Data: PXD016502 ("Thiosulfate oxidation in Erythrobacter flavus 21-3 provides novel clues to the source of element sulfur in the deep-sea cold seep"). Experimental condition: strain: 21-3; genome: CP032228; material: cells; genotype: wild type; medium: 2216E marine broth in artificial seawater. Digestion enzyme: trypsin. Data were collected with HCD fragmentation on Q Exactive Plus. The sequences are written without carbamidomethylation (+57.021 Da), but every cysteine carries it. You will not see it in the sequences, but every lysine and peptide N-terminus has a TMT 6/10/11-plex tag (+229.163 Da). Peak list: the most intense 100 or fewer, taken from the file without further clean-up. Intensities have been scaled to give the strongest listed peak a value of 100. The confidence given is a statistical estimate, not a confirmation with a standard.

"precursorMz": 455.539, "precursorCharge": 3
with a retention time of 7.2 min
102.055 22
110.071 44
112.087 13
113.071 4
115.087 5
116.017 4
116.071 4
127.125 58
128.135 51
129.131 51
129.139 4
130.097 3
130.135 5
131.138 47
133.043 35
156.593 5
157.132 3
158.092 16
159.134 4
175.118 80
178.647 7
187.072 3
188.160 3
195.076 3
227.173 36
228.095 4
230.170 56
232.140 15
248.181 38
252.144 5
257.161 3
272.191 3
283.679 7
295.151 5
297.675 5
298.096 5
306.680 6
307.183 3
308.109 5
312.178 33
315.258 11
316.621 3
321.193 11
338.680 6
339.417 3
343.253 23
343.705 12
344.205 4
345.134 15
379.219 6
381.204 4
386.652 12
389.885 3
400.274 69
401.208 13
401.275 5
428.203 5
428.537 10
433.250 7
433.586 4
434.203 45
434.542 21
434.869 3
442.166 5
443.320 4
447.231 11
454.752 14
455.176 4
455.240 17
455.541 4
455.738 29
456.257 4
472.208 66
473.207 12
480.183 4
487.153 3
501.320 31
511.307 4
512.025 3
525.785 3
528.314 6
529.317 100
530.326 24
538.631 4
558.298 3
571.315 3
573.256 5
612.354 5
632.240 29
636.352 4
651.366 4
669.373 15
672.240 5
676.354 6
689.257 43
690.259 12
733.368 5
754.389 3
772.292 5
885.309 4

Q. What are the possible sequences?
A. LGEM[Oxidation]GCCHR
Assignment confidence: 99%

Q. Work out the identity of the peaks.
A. Imm-E (102.055) | Imm-H (110.071) | Imm-R-NH3 (112.087) | reporter (127.125) | reporter (128.135) | reporter (129.131) | reporter (129.139) | reporter (130.135) | reporter (131.138) | Imm-C(cam) (133.043) | y2^2 (156.593) | y1-NH3 (158.092) | y1 (175.118) | internal GE (187.072) | y3-NH3^2 (228.095) | cleaved tag (230.170) | y2-NH3 (295.151) | internal CH (298.096) | y4-NH3^2 (308.109) | y2 (312.178) | a1 (315.258) | y4^2 (316.621) | b1 (343.253) | y5^2 (345.134) | b2 (400.274) | b2+i (401.275) | p-CH4SO^3 (434.203) | p-CH4SO^3+i (434.542) | p^3 (455.541) | y3 (472.208) | y3+i (473.207) | a3 (501.320) | b3-H2O (511.307) | b3 (529.317) | b3+i (530.326) | b4-CH4SO (612.354) | y4 (632.240) | b5-CH4SO (669.373) | y5-NH3 (672.240) | b4 (676.354) | y5 (689.257) | y5+i (690.259) | b5 (733.368) | y6-CH4SO (772.292)

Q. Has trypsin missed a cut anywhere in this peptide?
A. It has none.

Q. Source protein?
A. Threonine--tRNA ligase (thrS, A0A3T1CF81), residues 382 to 390.

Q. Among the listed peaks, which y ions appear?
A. y1, y2, y3, y4 and y5.